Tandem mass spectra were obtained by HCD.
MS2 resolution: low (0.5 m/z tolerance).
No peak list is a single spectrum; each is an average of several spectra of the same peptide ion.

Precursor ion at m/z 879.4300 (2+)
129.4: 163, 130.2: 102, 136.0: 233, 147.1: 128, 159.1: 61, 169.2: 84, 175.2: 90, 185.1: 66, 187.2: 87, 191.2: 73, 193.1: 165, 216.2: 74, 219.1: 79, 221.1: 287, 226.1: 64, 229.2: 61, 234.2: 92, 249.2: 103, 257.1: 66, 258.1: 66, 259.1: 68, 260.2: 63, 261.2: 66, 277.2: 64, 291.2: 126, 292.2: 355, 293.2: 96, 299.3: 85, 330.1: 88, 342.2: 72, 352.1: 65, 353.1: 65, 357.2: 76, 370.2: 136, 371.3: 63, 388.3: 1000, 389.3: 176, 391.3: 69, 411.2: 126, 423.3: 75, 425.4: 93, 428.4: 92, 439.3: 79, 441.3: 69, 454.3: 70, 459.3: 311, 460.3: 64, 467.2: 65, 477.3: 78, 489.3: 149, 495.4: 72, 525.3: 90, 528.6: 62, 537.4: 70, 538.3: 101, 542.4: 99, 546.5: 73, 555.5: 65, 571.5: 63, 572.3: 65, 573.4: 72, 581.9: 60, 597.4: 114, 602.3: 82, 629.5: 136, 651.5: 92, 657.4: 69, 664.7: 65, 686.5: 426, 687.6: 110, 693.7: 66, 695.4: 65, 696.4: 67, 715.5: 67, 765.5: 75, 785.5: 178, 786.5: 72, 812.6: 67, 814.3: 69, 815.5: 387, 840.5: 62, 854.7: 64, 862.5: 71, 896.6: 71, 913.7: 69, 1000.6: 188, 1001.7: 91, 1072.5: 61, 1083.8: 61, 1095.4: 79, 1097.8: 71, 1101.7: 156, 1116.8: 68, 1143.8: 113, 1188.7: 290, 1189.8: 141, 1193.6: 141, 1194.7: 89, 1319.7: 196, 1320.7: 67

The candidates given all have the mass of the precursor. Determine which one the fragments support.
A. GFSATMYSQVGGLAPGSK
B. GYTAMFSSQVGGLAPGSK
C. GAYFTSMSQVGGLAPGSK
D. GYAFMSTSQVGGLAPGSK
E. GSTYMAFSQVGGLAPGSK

D
Matched fragment ions of the b and y series: 14 for A, 13 for B, 17 for C, 19 for D and 12 for E.

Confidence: 99%
Fragment annotation: {"147.1": "y1", "234.2": "y2", "291.2": "y3", "388.3": "y4", "459.3": "y5", "572.3": "y6", "629.5": "y7", "686.5": "y8", "785.5": "y9", "913.7": "y10", "1000.6": "y11", "1101.7": "y12", "1188.7": "y13", "1319.7": "y14", "221.1": "b2", "292.2": "b3", "439.3": "b4", "657.4": "b6", "1072.5": "b10", "216.2": "y2-18", "370.2": "y4-18", "441.3": "y5-18", "896.6": "y10-17", "651.5": "y14-18^2", "193.1": "a2", "411.2": "a4", "542.4": "a5 or y12-18^2", "136.0": "imm Y", "389.3": "y4+i", "460.3": "y5+i", "687.6": "y8+i", "786.5": "y9+i", "1001.7": "y11+i", "1189.8": "y13+i", "1320.7": "y14+i"}